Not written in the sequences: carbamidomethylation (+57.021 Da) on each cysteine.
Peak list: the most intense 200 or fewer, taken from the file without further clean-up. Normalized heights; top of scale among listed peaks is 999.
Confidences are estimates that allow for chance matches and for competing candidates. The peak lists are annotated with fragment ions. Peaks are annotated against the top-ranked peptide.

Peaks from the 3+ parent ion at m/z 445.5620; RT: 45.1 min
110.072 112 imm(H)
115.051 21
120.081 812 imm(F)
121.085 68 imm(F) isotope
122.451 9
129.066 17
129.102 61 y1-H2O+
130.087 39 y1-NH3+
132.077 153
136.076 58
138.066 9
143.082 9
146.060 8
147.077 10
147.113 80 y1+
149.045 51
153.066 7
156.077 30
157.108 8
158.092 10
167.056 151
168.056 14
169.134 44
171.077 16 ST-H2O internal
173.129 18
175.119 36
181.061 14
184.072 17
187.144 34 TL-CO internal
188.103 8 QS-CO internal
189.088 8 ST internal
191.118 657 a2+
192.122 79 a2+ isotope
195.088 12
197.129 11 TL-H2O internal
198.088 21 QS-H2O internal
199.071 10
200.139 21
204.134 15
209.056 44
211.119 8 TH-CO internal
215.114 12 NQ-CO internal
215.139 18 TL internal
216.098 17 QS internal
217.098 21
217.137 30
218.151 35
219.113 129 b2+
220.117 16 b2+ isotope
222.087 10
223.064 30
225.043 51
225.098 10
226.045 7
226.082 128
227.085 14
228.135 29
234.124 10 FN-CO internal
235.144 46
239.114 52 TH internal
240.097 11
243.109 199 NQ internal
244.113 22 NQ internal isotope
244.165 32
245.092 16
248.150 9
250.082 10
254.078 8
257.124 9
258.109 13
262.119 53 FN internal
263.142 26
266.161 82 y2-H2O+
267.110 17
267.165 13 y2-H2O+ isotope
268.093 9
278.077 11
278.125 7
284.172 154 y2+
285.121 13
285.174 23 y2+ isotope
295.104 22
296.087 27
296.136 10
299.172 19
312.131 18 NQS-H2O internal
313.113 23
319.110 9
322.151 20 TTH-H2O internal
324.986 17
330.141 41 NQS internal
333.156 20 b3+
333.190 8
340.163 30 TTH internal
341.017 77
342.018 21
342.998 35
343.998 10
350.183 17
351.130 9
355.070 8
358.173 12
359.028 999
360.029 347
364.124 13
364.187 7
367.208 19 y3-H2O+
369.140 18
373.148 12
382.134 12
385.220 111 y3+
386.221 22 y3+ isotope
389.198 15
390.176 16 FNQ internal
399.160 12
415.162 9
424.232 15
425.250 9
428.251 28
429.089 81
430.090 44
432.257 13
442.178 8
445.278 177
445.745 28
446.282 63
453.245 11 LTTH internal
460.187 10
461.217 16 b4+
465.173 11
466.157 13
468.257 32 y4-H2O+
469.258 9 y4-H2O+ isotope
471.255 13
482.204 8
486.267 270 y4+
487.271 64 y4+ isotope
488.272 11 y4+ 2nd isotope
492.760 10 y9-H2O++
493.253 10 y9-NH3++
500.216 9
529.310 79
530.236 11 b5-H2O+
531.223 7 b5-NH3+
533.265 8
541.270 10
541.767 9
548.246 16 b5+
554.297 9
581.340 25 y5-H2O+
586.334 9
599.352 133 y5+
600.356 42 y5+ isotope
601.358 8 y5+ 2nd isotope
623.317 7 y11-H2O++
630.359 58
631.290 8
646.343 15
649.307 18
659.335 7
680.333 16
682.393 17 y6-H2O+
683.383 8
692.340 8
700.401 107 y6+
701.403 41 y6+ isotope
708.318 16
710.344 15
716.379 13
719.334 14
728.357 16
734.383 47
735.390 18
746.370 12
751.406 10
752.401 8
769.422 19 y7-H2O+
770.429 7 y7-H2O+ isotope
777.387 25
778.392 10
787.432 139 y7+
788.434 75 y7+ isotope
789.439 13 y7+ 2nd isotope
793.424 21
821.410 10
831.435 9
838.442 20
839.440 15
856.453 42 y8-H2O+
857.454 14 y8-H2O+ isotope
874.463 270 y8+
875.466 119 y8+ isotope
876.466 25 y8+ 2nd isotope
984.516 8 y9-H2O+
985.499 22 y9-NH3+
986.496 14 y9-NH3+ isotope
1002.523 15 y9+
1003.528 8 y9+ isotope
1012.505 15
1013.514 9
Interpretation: AFNQSSTLTTHK
P(correct): 99%
Mods: none; Elemental formula: C57H91N17O20; Matched intensity: 53%; Cleavages seen: 10 of 11; Measured neutral mass: 1333.664 Da

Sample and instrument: The sample was taken from Homo sapiens. Sample conditions: strain: HEK293T; material: cells; method: Q Exactive, data-dependent MS/MS. The digestion used trypsin. The fragments were produced by HCD.